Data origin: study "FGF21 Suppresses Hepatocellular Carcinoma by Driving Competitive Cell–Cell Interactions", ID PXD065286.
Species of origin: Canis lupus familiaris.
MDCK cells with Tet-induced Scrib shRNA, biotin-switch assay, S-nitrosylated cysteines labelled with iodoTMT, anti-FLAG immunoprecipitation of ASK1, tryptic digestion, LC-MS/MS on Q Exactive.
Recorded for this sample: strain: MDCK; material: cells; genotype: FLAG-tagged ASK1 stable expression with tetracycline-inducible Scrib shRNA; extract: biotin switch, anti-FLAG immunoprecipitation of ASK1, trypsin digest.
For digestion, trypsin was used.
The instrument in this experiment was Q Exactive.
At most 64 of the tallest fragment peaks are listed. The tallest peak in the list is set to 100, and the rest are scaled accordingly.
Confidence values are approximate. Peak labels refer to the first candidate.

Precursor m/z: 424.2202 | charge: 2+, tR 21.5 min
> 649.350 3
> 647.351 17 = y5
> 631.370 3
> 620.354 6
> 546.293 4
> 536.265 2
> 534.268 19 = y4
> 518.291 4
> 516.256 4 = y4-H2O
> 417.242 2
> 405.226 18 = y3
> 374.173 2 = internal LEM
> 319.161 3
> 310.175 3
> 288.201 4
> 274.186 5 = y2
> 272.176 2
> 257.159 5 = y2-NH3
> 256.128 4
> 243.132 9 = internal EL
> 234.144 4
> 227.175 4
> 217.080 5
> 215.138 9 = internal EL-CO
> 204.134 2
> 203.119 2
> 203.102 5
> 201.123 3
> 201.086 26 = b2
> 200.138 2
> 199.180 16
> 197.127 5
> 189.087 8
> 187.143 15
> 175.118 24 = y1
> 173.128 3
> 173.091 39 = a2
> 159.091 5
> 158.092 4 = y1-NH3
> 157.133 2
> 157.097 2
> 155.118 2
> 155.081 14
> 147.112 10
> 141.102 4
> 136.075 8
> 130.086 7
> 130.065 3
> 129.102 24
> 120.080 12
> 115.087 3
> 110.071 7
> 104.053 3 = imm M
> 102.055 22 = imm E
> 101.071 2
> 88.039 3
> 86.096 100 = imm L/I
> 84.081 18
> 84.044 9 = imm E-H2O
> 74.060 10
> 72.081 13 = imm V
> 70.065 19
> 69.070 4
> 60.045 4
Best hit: AELEMVR
Probability: 99%
Mods: none
Backbone bonds with an ion: 5 of 6
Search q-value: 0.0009
Species: Canis lupus